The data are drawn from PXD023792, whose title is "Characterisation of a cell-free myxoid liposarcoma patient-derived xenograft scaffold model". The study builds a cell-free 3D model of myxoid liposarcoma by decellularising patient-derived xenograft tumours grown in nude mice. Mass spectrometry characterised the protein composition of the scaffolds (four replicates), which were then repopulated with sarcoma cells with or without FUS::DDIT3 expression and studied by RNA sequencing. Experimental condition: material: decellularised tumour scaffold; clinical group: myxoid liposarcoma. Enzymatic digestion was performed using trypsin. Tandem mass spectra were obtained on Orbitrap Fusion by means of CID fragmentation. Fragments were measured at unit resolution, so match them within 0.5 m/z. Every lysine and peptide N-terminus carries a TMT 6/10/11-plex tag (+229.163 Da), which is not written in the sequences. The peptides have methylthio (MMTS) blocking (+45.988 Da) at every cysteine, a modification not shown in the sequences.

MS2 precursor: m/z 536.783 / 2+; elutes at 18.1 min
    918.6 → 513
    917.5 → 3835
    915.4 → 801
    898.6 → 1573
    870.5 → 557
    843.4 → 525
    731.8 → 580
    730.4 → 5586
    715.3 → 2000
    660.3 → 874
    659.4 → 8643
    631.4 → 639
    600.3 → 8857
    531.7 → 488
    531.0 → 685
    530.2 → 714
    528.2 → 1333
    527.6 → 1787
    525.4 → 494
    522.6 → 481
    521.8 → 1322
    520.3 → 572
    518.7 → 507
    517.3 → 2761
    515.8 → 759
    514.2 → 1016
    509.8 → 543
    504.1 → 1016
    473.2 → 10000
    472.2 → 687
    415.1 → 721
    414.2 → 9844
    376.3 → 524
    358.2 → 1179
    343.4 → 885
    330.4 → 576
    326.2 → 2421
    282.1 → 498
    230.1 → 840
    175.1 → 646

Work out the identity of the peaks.
- 175.1: y1 +R
- 343.4: y3 +PA
- 414.2: y4 +A
- 600.3: y6 +GE
- 715.3: y7 +D
- 358.2: b1 +Q
- 473.2: b2 +D
- 530.2: b3 +G
- 659.4: b4 +E
- 730.4: b5 +A
- 898.6: b7 +PA
- 326.2: y3-17
- 525.4: y5-18
- 631.4: a4
- 870.5: a7
- 527.6: p-18(2+)
- 415.1: y4 iso1
- 660.3: b4 iso1

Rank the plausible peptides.
QDGEAPAR [firm]

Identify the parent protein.
Formylglycine-generating enzyme (SUMF1, Q8NBK3), residues 110 to 117.